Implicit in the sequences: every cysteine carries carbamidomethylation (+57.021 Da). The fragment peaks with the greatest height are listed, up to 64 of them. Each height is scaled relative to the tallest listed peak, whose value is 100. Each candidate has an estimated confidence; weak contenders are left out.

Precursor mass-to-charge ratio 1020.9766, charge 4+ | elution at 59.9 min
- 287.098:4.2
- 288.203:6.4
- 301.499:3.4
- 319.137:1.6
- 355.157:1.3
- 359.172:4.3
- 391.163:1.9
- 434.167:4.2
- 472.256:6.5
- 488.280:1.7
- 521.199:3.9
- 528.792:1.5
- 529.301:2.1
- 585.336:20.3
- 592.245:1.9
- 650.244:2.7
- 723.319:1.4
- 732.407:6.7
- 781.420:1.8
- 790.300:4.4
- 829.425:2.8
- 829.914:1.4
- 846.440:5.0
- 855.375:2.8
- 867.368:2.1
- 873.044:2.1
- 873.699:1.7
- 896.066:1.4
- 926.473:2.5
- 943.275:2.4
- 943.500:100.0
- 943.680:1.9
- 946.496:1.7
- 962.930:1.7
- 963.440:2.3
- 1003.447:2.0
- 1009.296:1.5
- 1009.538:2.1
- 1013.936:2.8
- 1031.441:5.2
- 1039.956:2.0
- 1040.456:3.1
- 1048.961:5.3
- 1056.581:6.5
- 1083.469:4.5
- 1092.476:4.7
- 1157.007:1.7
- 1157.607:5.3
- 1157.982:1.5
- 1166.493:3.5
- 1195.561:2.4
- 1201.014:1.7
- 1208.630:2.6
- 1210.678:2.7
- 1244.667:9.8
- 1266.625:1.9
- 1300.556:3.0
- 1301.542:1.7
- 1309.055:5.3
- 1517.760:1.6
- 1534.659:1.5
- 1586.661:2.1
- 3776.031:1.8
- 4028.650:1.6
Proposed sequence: [+43.0058]-FAGDSGDGM[+15.9949]QLTGDRFTSETASFGNDLSTLPNFPAEIR (0.35)
What each peak is:
| m/z | ion |
|---|---|
| 287.10 | int GND |
| 288.20 | y2 |
| 319.14 | b3 |
| 359.17 | int PNF |
| 434.17 | b4 |
| 472.26 | y8^2 |
| 488.28 | y4 |
| 521.20 | b5 |
| 528.79 | y9^2 |
| 585.34 | y5 |
| 732.41 | y6 |
| 829.43 | y7-17 |
| 846.44 | y7 |
| 926.47 | y8-17 |
| 943.50 | y8 |
| 1056.58 | y9 |
| 1244.67 | y11 |

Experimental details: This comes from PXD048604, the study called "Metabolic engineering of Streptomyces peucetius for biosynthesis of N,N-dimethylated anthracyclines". The sample derives from Streptomyces peucetius subsp. caesius. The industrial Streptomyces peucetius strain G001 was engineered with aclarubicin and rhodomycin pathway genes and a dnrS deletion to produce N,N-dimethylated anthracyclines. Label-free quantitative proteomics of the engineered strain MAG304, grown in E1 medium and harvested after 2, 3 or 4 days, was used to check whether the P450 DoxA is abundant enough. The digesting enzyme was trypsin. Instrument and fragmentation method: Q Exactive HF, HCD.